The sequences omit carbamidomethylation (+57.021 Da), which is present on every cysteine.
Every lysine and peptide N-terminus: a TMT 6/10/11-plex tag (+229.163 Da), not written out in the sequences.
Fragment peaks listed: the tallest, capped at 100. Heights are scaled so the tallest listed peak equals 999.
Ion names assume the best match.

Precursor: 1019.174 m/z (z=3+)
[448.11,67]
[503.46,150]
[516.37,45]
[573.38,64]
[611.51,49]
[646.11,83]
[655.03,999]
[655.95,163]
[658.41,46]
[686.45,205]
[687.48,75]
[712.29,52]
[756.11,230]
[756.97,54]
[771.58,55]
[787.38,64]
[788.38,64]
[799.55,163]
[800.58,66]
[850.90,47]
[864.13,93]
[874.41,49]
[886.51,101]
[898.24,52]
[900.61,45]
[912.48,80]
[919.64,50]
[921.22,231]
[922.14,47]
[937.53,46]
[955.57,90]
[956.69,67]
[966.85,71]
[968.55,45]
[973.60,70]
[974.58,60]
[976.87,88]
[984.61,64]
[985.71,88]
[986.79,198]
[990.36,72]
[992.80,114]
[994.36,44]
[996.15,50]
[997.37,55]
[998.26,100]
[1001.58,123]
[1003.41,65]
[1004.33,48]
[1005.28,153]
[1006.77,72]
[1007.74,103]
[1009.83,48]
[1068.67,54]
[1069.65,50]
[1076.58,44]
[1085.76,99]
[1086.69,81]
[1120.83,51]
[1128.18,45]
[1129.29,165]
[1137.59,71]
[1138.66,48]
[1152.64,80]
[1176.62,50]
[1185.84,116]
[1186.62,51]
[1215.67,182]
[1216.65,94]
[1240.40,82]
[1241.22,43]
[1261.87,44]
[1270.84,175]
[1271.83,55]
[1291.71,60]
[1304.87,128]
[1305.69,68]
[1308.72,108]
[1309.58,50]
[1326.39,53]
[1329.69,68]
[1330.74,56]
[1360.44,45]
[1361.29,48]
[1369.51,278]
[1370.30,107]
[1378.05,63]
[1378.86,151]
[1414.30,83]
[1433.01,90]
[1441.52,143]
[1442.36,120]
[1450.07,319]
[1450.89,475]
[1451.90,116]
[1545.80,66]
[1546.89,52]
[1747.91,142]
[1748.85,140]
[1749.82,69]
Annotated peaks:
m/z 655.03: y10²⁺
m/z 921.22: y15²⁺
m/z 756.11: y12²⁺
m/z 686.45: b5
m/z 1215.67: b10
m/z 1270.84: y22²⁺
m/z 1129.29: y19²⁺
m/z 799.55: b6
m/z 503.46: y7²⁺
m/z 1441.52: b24²⁺
m/z 1747.91: b15
m/z 1748.85: b15 13C
m/z 1304.87: b21²⁺
m/z 1185.84: y20²⁺
m/z 1308.72: y10
m/z 886.51: b7
m/z 1085.76: y18²⁺
m/z 1216.65: b10 13C
m/z 864.13: y14²⁺
m/z 955.57: b8-H2O
m/z 985.71: y16²⁺
m/z 1240.40: b20²⁺
m/z 687.48: b5 13C
m/z 973.60: b8
m/z 1329.69: b11
m/z 956.69: b8-H2O 13C
m/z 1545.80: b13
m/z 800.58: b6 13C
m/z 573.38: b4
m/z 1291.71: y10-NH3
m/z 1330.74: b11 13C
m/z 771.58: a6
m/z 1068.67: b9-H2O
m/z 1546.89: b13 13C
m/z 1309.58: y10 13C
m/z 611.51: y9²⁺
m/z 658.41: a5
m/z 516.37: b3
Peptide: ASQGLLSSIENSESDSSEAKEEGSR
Assignment confidence: 0.99
Alternative assignments: nothing close
Molecular formula: C118[13C]8H209N33[15N]2O52 | Backbone bonds with an ion: 16 of 24 | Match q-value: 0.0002 | Observed mass: 3054.500 Da

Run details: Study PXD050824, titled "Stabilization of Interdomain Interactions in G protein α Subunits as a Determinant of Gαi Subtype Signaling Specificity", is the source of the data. Organism(s): Homo sapiens. The peptides come from proteins digested with trypsin. Instrument and fragmentation method: Orbitrap Fusion, CID. Fragments were measured at unit resolution, so match them within 0.5 m/z.